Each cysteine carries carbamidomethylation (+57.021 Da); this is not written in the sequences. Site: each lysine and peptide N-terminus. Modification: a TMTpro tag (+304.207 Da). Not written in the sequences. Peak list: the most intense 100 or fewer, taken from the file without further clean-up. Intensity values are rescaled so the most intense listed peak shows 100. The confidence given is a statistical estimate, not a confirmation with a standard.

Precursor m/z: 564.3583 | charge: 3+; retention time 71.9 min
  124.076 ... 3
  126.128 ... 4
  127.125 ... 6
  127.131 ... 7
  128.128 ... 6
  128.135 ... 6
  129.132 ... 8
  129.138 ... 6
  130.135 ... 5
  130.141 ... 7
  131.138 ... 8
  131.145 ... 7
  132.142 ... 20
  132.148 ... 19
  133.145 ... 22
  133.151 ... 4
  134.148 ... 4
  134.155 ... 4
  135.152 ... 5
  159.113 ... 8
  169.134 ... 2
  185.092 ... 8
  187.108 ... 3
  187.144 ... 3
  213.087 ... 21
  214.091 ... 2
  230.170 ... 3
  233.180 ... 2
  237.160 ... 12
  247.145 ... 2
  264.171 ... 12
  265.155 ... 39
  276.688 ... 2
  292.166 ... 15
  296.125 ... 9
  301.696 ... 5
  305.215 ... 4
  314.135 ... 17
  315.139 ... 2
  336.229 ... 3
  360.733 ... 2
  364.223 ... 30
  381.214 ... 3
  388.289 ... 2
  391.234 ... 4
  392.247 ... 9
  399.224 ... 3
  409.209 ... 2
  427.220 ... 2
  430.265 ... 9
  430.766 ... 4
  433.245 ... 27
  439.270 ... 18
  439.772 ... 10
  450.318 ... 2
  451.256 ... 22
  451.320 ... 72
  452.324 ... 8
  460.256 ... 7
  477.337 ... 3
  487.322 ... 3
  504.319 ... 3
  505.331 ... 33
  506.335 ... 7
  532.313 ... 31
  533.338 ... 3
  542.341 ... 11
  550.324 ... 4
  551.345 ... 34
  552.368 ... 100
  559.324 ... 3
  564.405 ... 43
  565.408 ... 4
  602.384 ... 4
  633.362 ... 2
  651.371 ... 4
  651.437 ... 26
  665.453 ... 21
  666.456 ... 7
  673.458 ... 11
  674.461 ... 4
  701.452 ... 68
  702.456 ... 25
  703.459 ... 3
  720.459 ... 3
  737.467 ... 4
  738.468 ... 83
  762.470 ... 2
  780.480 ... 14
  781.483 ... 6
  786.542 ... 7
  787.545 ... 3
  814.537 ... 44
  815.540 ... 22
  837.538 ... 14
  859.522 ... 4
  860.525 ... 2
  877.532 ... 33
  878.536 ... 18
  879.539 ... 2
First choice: SLPVIPDTIK
Certainty: favoured, 65%
Also possible: SLPVIPDITK - outside chance, 30%
The peaks leave doubt about the order of one residue pair.
Matched peaks under the best match:
451.320,y1
701.452,b4
814.537,b5
505.331,b2
877.532,y5
702.456,b4 isotope
133.145,reporter
815.540,b5 isotope
665.453,y3
132.142,reporter
132.148,reporter
439.270,y5^2+
878.536,y5 isotope
314.135,PDT internal
780.480,y4
673.458,a4
439.772,y5^2+ isotope
296.125,PDT-H2O internal
392.247,b1
430.265,y5-H2O^2+
452.324,y1 isotope
131.138,reporter
129.132,reporter
506.335,b2 isotope
127.131,reporter
131.145,reporter
130.141,reporter
786.542,a5
666.456,y3 isotope
128.135,reporter
781.483,y4 isotope
127.125,reporter
128.128,reporter
129.138,reporter
130.135,reporter
135.152,reporter
134.148,reporter
859.522,y5-H2O
602.384,b3
126.128,reporter
133.151,reporter
430.766,y5-H2O^2+ isotope
674.461,a4 isotope
134.155,reporter
305.215,intact tag
487.322,b2-H2O
787.545,a5 isotope
477.337,a2
703.459,b4 2nd isotope
315.139,PDT internal isotope
860.525,y5-H2O isotope
762.470,y4-H2O
879.539,y5 2nd isotope
427.220,IPDT internal

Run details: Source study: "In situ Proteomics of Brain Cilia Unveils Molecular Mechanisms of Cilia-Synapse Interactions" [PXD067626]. The origin of the sample is Mus musculus. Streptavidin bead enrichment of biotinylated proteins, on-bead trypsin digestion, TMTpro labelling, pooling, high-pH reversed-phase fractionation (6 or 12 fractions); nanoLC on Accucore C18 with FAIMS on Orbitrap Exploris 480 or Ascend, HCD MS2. Sample details: extract: streptavidin-enriched biotinylated proteins; fraction: fraction 8. Protein digestion was performed with trypsin. Tandem mass spectra were obtained by HCD.